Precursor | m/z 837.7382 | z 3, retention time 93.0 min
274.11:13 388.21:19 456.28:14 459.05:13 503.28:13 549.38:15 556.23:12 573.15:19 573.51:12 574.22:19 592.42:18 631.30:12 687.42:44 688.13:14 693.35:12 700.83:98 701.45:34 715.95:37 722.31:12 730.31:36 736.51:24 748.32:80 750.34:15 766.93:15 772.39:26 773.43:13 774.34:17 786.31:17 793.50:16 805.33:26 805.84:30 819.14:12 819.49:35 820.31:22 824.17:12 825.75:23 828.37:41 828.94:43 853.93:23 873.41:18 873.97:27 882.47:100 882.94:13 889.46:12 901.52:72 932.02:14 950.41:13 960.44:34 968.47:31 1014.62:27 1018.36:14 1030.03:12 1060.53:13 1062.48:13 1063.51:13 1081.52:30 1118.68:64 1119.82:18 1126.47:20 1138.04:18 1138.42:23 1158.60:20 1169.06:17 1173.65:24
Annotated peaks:
m/z 274.11: y2
m/z 388.21: y3
m/z 503.28: b4-H2O
m/z 573.15: y5
m/z 574.22: b5-H2O
m/z 592.42: b5
m/z 631.30: b6-H2O
m/z 687.42: y6
m/z 715.95: y14²⁺
m/z 730.31: b7-H2O
m/z 748.32: b7
m/z 772.39: y15²⁺
m/z 786.31: y7
m/z 805.33: b8
m/z 805.84: b16²⁺
m/z 853.93: y16²⁺
m/z 882.47: y17²⁺
m/z 901.52: y8
m/z 932.02: y18²⁺
m/z 950.41: b9-H2O
m/z 960.44: y19²⁺
m/z 968.47: b9
m/z 1014.62: y9
m/z 1062.48: b21²⁺
m/z 1081.52: b10
m/z 1138.42: b11
m/z 1169.06: b23²⁺
Suggested sequence: EIDYAGVGYLGGSSQIDVNNANVR
Confidence: confident
Other contenders: none
Calculated monoisotopic mass: 2510.2037 Da
Mass error: -4.4 ppm
Explained intensity: 50%
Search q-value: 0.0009
Protein match: Photosystem II 12 kDa extrinsic protein (AB1Y20_023184, A0AB34JD60)
Residues: 59-82
Organism: Prymnesium parvum
Observed mass: 2510.193 Da

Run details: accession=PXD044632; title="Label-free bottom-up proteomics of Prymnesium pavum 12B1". The sample analysed here came from Prymnesium parvum. enzyme=trypsin. Acquired on Orbitrap Fusion with CID. The fragment scans are low resolution (about ±0.5 m/z).